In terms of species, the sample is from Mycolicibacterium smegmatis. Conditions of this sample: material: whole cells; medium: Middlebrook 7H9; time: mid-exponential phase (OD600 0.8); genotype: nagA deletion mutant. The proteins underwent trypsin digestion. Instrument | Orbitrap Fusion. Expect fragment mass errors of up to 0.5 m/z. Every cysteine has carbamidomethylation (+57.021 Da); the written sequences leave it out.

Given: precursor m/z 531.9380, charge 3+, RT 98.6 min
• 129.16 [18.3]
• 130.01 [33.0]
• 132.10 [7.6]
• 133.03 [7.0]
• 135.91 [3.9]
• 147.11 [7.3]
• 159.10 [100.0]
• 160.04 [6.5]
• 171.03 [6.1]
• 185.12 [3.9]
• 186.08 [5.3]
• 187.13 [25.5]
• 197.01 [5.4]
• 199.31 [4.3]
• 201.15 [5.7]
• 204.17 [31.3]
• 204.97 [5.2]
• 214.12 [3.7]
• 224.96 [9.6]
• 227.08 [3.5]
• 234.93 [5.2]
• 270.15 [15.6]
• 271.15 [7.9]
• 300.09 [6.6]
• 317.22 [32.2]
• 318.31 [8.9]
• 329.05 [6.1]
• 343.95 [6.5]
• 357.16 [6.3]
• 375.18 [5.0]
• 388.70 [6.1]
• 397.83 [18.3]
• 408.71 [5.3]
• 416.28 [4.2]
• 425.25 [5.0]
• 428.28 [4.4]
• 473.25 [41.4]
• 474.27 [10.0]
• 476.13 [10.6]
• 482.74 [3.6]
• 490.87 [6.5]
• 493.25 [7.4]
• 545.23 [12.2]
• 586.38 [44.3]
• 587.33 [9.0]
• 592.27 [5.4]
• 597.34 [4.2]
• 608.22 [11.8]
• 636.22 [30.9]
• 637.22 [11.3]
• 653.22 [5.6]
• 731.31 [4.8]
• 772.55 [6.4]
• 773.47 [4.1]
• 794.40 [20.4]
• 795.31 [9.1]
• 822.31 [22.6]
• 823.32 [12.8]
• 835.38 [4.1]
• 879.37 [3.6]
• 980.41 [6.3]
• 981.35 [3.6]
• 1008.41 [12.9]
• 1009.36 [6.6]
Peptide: GRDFCWWLGVLGK
Chance of being right: 0.99
Mods: only the fixed ones; Mass error: -0.0 ppm; Share of listed intensity explained: 60%; Protein's organism: Mycolicibacterium smegmatis; Measured neutral mass: 1592.792 Da
Peak identities:
mz,ion
129.16,y1-H2O
147.11,y1
159.10,imm. W
187.13,y2-NH3
204.17,y2
214.12,b2
317.22,y3
329.05,b3
416.28,y4
473.25,y5
474.27,y5 isotope
476.13,b4
586.38,y6
587.33,y6 isotope
608.22,a5
636.22,b5
637.22,b5 isotope
772.55,y7
773.47,y7 isotope
822.31,b6
823.32,b6 isotope
1008.41,b7
1009.36,b7 isotope